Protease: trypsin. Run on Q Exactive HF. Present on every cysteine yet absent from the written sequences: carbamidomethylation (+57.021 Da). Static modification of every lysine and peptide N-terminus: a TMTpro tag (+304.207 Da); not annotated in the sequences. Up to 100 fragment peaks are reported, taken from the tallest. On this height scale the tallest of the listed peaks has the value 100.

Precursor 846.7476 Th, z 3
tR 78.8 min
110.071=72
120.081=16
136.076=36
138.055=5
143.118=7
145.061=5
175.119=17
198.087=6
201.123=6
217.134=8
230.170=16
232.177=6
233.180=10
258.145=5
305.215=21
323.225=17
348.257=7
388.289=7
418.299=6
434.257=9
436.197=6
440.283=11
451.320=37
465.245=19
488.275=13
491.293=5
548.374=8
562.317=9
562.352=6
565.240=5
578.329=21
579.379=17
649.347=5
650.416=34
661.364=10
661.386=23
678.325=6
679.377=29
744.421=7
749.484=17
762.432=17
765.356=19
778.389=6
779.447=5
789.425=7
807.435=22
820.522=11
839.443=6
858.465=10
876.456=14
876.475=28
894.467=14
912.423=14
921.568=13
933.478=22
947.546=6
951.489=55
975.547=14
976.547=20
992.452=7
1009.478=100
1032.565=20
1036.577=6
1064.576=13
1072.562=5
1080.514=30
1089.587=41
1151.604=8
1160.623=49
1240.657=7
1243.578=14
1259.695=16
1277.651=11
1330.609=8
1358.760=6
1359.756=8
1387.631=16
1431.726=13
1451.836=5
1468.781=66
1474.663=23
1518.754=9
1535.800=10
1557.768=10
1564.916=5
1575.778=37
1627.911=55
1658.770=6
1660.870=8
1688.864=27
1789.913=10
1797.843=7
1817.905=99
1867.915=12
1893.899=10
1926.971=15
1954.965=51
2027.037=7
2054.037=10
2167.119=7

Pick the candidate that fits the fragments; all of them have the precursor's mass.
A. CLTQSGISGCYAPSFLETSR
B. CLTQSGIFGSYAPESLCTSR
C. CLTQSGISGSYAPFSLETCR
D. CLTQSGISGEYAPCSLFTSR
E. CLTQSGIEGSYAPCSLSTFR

C, sequence CLTQSGISGSYAPFSLETCR.

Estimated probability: 0.99
Fragment assignments: {"1009.478": "y8", "951.489": "b6", "136.076": "imm Y", "1080.514": "y9", "679.377": "b3", "1474.663": "y13", "807.435": "b4", "933.478": "b6-H2O", "305.215": "whole tag", "578.329": "b2", "765.356": "y6", "465.245": "b1", "175.119": "y1", "1387.631": "y12", "120.081": "imm F", "894.467": "b5", "912.423": "y7", "1243.578": "y10", "876.456": "b5-H2O", "1064.576": "b7", "1277.651": "b10-H2O", "661.364": "b3-H2O", "1151.604": "b8", "1330.609": "y11", "789.425": "b4-H2O", "992.452": "y8-NH3", "436.197": "y3", "1036.577": "a7", "678.325": "y5", "565.240": "y4", "258.145": "int SGI"}